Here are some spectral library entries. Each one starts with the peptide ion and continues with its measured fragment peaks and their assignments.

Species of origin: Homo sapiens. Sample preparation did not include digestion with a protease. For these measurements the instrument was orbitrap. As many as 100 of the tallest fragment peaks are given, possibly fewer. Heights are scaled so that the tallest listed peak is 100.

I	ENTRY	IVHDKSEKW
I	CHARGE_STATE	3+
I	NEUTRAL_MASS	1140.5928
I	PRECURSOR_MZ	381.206
idx	Mass	Height	label
1	84.0456	2	immonium E-H2O
2	84.0817	20	immonium K-NH3
3	84.1842	1
4	84.1991	1
5	84.2049	2
6	86.0972	100	immonium L/I
7	88.0402	2	immonium D
8	101.0718	1
9	104.0716	3
10	110.0718	32	immonium H
11	112.0879	1
12	120.0817	13
13	122.0817	2
14	129.1027	32
15	134.0611	1
16	136.0760	5
17	138.0670	1
18	146.0611	4
19	147.1137	1
20	156.2675	1
21	157.1081	1
22	159.0923	21	immonium W
23	165.6222	1
24	166.0613	8
25	166.0869	4
26	174.0561	1
27	185.1655	29	a2
28	188.0712	23
29	205.0977	11	y1
30	209.1404	1	internal VH-CO
31	213.1599	2	b2
32	218.4050	2
33	220.1079	5
34	237.1360	14	internal VH
35	240.1345	6
36	244.1283	1	internal DK
37	253.0939	12	internal HD
38	270.1922	1
39	286.1514	2
40	288.1759	1
41	303.0140	1
42	304.4850	1
43	333.1937	6	y2
44	339.1856	1	y5²⁺
45	343.5135	2	y8³⁺
46	348.1971	15
47	351.6479	3
48	352.1573	4
49	354.1769	2
50	359.8774	2
51	361.2108	1
52	372.1890	6
53	395.1351	1
54	396.6996	2	y6²⁺
55	412.7177	4
56	428.7541	1
57	445.2583	3
58	447.7328	2
59	460.2031	1	internal DKSE
60	466.2636	1
61	473.2765	1	internal KSEK
62	474.7769	4
63	480.2560	2	internal VHDK
64	490.7852	1
65	549.2665	4	y4
66	579.2506	1
67	588.2975	4
68	597.2635	4
69	677.3629	5	y5
70	696.3325	2
71	725.3473	38
72	743.3693	4
73	792.3887	11	y6
74	824.4291	2
75	911.4320	10	y7-H2O
76	929.4502	66	y7
77	1028.5166	31	y8
78	1123.5911	3
79	1141.6514	44
$$$$
Probability: 99%

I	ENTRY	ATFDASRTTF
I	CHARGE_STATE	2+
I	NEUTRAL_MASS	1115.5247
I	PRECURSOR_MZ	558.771
idx	Mass	Height	label
1	84.0455	2
2	84.0819	20
3	86.0971	15
4	100.0763	15
5	101.0716	1
6	101.1082	2
7	102.0558	2
8	104.0713	1
9	110.0608	4
10	110.0718	3
11	120.0815	89	immonium F
12	127.0872	7
13	129.1029	23
14	132.1024	2
15	136.0763	6
16	145.0975	33	a2
17	155.0822	5	b2-H2O
18	157.1341	3
19	165.1143	4
20	166.0867	13	y1
21	173.0927	29	b2
22	175.0870	2
23	185.1289	2
24	187.1443	3
25	203.1026	1	internal TT
26	212.1400	1
27	215.1394	2
28	217.0734	2
29	217.0985	4
30	221.0935	4
31	221.1290	14
32	227.1013	3
33	229.1429	1
34	231.1131	3
35	233.1658	2
36	235.1089	8	internal FD-CO
37	243.1357	1
38	249.1246	4	y2-H2O
39	263.1036	13	internal FD
40	267.1345	3	y2
41	302.1504	7	b3-H2O
42	329.1591	2
43	334.1416	2	internal FDA
44	344.1824	6
45	364.1512	4	internal TFD
46	376.1903	1
47	435.1887	3	b4
48	456.2377	2
49	459.2938	2
50	501.8169	2
51	506.2325	2	b5
52	517.2732	2
53	524.2867	5	y4
54	535.2942	1
55	549.7665	1	precursor-H2O²⁺
56	577.2780	1
57	611.3169	32	y5
58	614.2942	1
59	632.2996	2
60	650.3167	2
61	664.3376	4	y6-H2O
62	682.3524	71	y6
63	749.3588	3	b7
64	751.3782	1
65	753.3499	1
66	761.3589	4
67	772.4832	1
68	773.4861	5
69	775.4102	6
70	779.3716	10	y7-H2O
71	797.3849	100	y7
72	850.3996	2	b8
73	856.3461	3
74	857.3641	3
75	886.5690	5
76	888.4933	8
77	900.4247	1
78	907.4211	1
79	923.4572	2	a9
80	926.4339	3	y8-H2O
81	944.4509	69	y8
82	951.4537	3	b9
83	971.5259	1
84	987.6147	7
85	989.5425	10
86	1045.5007	3	y9
87	1055.4851	1
88	1115.6965	15
89	1175.7366	1
$$$$
Probability: 99%